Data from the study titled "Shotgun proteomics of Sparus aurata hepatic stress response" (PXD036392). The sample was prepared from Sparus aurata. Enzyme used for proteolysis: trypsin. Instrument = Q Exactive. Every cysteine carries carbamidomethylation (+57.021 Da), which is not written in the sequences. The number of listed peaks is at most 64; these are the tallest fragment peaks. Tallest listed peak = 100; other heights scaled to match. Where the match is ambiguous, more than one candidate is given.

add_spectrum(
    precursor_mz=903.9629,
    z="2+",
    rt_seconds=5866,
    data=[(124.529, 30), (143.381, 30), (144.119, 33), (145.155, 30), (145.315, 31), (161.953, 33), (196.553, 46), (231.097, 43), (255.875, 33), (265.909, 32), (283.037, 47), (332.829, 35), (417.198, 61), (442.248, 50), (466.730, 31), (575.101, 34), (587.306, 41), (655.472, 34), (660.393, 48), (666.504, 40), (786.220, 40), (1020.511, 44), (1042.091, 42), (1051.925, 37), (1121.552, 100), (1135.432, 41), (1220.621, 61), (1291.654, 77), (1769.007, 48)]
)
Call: VSTEVAVTNMDLSVVDK
Estimated probability: 0.90
Mods: none
Elemental formula: C76H131N19O29S
Precursor mass error: +1.8 ppm
Share of listed intensity explained: 35%
Backbone bonds with an ion: 6 of 16
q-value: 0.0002
Source protein: Dolichyl-diphosphooligosaccharide--protein glycosyltransferase subunit 2 (RPN2, A0A671Z421)
Species: Sparus aurata
What each peak is:
- 417.198: b4
- 587.306: b6
- 660.393: y6
- 1020.511: y9
- 1121.552: y10
- 1220.621: y11
- 1291.654: y12